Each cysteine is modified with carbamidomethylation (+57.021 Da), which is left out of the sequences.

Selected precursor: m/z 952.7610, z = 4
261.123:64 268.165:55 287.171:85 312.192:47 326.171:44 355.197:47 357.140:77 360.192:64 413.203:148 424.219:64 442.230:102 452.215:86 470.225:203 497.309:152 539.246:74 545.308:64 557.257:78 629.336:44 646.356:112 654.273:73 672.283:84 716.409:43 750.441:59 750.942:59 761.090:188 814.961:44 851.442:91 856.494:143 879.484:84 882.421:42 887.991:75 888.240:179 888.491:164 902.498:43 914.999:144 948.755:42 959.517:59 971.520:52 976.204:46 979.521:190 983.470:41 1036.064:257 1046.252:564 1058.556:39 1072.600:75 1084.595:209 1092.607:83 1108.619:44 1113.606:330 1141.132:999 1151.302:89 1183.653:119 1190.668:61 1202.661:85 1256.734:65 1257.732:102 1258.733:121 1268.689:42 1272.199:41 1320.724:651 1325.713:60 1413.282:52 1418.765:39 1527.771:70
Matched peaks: 1141.132 -> y19++, 1320.724 -> y22++, 1046.252 -> y27+++, 1113.606 -> y29+++, 1036.064 -> y17++, 1084.595 -> y28+++, 470.225 -> b5, 979.521 -> y16++, 761.090 -> y19+++, 888.240 -> y31++++ 13C, 888.491 -> y31++++ 13C2, 497.309 -> int(PITGK), 413.203 -> int(PLSD), 914.999 -> y15++, 1183.653 -> y31+++, 442.230 -> a5, 1151.302 -> y30+++, 452.215 -> b5-H2O, 1202.661 -> y32+++, 287.171 -> int(TGK), 672.283 -> b7, 879.484 -> y14++, 1092.607 -> y18++, 557.257 -> b6, 357.140 -> b4, 887.991 -> y31++++, 539.246 -> b6-H2O, 654.273 -> b7-H2O, 1527.771 -> b15, 360.192 -> int(PYV), 261.123 -> int(PY), 1190.668 -> y20++, 750.942 -> y12++ 13C, 750.441 -> y12++, 268.165 -> int(GPL), 1413.282 -> y24++, 355.197 -> int(SGPL), 312.192 -> int(PIT), 976.204 -> y25+++, 814.961 -> y13++, 326.171 -> int(DPI), 716.409 -> y5, 882.421 -> b9, 1272.199 -> y21++, 983.470 -> b10
Ranked matches:
  DSGPLSDPITGKPYVPLLEAEEVRLSQSLLELWR [99%]
Mods: none
Molecular formula: C172H275N43O54
Error: +1.4 ppm
Intensity explained: 83%
Cleavages seen: 20 of 33
From protein: ATP-dependent RNA helicase DHX30 (DHX30, Q7L2E3)
Protein positions: 389-422
Organism: Homo sapiens
Measured neutral mass: 3807.015 Da

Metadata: The material is from Homo sapiens. Sample details: strain: HEK293T; material: cells; treatment: control immunoprecipitation. Proteolytic enzyme: trypsin. Fragment ions were generated by HCD.